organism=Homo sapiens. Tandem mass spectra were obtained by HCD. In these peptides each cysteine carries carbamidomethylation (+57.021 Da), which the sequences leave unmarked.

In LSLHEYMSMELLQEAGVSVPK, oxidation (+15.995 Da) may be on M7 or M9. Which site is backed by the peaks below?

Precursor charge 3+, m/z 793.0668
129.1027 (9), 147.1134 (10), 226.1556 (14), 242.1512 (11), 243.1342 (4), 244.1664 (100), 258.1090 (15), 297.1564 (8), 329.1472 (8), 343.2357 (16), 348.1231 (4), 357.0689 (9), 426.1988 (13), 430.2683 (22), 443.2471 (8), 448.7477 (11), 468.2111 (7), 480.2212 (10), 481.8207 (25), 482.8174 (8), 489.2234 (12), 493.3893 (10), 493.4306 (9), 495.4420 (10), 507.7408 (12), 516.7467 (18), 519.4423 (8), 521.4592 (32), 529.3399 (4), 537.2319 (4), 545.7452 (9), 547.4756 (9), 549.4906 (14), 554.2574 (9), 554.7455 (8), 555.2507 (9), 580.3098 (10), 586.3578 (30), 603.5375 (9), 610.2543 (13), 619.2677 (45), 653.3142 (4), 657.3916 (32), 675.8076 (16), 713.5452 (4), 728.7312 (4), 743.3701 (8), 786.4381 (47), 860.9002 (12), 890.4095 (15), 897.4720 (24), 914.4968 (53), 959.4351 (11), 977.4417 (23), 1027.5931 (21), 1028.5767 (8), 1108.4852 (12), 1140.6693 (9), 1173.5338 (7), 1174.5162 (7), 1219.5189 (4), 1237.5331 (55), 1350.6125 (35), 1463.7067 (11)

Fits M7, not M9: b8^2 at 489.2234, b7 at 890.4095 and b8 at 977.4417. The peptide is LSLHEYM[Oxidation]SMELLQEAGVSVPK, with the modification on M7.

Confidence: confident, 99%
What each peak is: 147.1134 -> y1, 244.1664 -> y2, 343.2357 -> y3, 430.2683 -> y4, 529.3399 -> y5, 586.3578 -> y6, 657.3916 -> y7, 786.4381 -> y8, 914.4968 -> y9, 1027.5931 -> y10, 1140.6693 -> y11, 580.3098 -> b5, 743.3701 -> b6, 890.4095 -> b7, 977.4417 -> b8, 489.2234 -> b8^2, 1108.4852 -> b9, 554.7455 -> b9^2, 1237.5331 -> b10, 619.2677 -> b10^2, 1350.6125 -> b11, 675.8076 -> b11^2, 1463.7067 -> b12, 860.9002 -> b14^2, 129.1027 -> y1-H2O, 226.1556 -> y2-H2O, 897.4720 -> y9-NH3, 448.7477 -> y9-H2O^2, 959.4351 -> b8-H2O, 480.2212 -> b8-H2O^2, 545.7452 -> b9-H2O^2, 1173.5338 -> b10-CH4SO, 1219.5189 -> b10-H2O, 610.2543 -> b10-H2O^2, 242.1512 -> internal-LQ, 243.1342 -> internal-EL, 258.1090 -> internal-QE, 329.1472 -> internal-QEA, 348.1231 -> internal-SME, 555.2507 -> b9^2 M+1